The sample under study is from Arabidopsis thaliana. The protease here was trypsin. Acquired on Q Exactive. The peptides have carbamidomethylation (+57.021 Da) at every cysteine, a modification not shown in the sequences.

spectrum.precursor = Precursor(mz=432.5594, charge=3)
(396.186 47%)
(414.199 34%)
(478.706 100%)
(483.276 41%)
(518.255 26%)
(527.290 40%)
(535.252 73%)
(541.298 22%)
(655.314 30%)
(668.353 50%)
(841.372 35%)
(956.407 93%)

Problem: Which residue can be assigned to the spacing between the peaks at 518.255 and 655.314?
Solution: The peaks are 137.059 apart, matching histidine (H) with residue mass 137.059.

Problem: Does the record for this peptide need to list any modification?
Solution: None to report.

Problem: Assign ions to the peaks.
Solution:
- 478.706: y8^2+
- 518.255: y4
- 535.252: y9^2+
- 655.314: y5
- 841.372: y7
- 956.407: y8

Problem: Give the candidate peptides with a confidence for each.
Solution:
#1 ILLDGEHDIDR (prob. 0.99)

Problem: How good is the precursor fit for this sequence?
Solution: The error is +3.6 ppm, given a calculated m/z of 432.5579.

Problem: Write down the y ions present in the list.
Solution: y4, y5, y7, y8 and y9.

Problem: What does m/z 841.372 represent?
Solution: Ion: y7. m/z: 841.372. Corresponds to the last 7 residues (GEHDIDR), charge 1+.

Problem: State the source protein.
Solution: Fructose-bisphosphate aldolase 2, chloroplastic (FBA2, Q944G9), residues 228 to 238; it is shared, with other genes numbering 1.